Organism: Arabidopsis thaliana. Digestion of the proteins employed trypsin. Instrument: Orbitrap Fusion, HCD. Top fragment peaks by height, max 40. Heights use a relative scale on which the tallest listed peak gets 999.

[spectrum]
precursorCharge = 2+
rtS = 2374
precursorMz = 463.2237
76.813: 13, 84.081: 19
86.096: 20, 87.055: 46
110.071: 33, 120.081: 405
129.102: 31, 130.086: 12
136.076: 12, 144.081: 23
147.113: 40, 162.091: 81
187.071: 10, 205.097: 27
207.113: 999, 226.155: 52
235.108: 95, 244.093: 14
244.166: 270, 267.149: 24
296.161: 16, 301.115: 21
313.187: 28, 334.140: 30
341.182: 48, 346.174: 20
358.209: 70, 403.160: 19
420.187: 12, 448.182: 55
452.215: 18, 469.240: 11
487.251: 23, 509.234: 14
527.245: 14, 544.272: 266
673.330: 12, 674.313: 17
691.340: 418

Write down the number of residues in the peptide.
It has 8 residues.

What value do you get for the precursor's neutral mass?
Subtract 1.00728 from the m/z and multiply the result by 2: 924.433 Da.

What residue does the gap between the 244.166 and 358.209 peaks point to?
With a residue mass of 114.043, asparagine (N) matches the gap of 114.043.

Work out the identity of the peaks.
147.11 [y1 +K], 244.17 [y2 +P], 358.21 [y3 +N], 487.25 [y4 +E], 544.27 [y5 +G], 691.34 [y6 +F], 346.17 [y6 2+], 235.11 [b2 +SF], 129.10 [y1-H2O], 130.09 [y1-NH3], 226.16 [y2-H2O], 341.18 [y3-NH3], 469.24 [y4-H2O], 527.25 [y5-NH3], 673.33 [y6-H2O], 674.31 [y6-NH3], 207.11 [a2], 187.07 [internal GE], 205.10 [internal FG], 244.09 [internal EN], 301.12 [internal GEN], 334.14 [internal FGE], 448.18 [internal FGEN], 84.08 [K-NH3 immonium], 87.06 [N immonium], 120.08 [F immonium]

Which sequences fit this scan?
SFFGENPK
Estimated confidence: 0.99
Alternative assignments: none in contention

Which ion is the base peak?
Ion a2 is the peak at m/z 207.113: the first 2 residues (SF), charge 1+, minus CO.

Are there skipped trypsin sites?
Missed sites: 0.

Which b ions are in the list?
b2.